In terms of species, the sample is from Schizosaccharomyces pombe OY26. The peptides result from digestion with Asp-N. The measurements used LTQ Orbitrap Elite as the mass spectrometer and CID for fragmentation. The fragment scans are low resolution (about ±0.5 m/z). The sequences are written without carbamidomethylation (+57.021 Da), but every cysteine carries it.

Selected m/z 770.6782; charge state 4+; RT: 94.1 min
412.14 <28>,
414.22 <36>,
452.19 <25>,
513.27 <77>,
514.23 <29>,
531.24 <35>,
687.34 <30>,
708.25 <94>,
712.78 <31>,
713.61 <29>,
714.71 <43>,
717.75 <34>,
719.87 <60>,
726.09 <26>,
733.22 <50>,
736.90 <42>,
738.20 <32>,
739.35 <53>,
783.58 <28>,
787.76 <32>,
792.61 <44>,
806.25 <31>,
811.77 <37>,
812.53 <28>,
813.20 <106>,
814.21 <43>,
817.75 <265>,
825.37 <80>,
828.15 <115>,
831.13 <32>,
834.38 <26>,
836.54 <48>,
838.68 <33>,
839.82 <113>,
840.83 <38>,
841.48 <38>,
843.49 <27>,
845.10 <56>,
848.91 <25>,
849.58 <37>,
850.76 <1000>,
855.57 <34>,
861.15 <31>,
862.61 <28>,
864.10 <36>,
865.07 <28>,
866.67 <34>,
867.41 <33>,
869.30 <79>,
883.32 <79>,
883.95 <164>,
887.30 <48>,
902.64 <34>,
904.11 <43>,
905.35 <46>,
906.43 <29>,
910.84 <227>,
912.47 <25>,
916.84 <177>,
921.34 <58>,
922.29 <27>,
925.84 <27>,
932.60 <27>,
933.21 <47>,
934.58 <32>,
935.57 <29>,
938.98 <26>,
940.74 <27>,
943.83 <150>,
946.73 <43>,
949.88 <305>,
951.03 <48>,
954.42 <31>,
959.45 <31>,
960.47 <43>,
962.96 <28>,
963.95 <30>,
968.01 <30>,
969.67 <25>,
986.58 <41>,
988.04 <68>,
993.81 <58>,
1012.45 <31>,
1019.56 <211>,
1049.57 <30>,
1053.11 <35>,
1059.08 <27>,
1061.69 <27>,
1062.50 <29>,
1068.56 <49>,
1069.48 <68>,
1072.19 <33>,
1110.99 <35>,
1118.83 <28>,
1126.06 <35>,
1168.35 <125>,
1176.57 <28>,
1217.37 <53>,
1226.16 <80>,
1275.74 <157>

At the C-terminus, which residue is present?
T, that is, threonine.

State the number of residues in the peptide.
Residues: 28.

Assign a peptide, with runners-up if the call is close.
DANLVIVSNAKNYRREPTVPLVVPTVNT
Probability: 98%
Other possibilities: none

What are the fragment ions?
531.24 -> y5, 839.82 -> y15^2, 414.22 -> b4, 817.75 -> b22^3, 850.76 -> b23^3, 916.84 -> b25^3, 949.88 -> b26^3, 708.25 -> b7-17, 910.84 -> b25-18^3 or b25-17^3